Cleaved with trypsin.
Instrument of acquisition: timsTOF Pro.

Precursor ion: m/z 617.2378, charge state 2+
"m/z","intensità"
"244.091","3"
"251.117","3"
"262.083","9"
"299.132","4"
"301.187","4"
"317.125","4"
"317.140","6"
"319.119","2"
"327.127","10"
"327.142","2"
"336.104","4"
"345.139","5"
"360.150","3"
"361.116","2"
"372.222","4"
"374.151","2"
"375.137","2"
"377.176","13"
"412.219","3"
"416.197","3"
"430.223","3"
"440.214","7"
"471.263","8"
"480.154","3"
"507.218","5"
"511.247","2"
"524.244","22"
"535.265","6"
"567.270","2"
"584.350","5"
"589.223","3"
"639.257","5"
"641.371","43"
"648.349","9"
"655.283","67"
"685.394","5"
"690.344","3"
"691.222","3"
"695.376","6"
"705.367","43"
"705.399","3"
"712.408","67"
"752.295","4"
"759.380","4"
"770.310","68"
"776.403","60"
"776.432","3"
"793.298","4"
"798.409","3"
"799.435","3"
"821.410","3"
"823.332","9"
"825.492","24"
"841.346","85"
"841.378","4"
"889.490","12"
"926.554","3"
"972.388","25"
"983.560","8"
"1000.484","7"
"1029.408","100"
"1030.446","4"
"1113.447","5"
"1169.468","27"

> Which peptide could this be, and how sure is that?
GM(ox)GMADMFSDR (0.99)

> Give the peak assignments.
262.083,b3
336.104,internal-M(ox)GM
360.150,y3-NH3
377.176,y3
507.218,y4-NH3
524.244,y4
655.283,y5
752.295,y6-H2O
770.310,y6
793.298,b8-CH4SO
823.332,y7-H2O
841.346,y7
972.388,y8
1029.408,y9

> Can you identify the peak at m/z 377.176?
m/z 377.176 corresponds to y3, i.e. the last 3 residues (SDR), charge 1+.

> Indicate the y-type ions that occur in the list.
y3, y4, y5, y6, y7, y8 and y9.

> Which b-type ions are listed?
b3.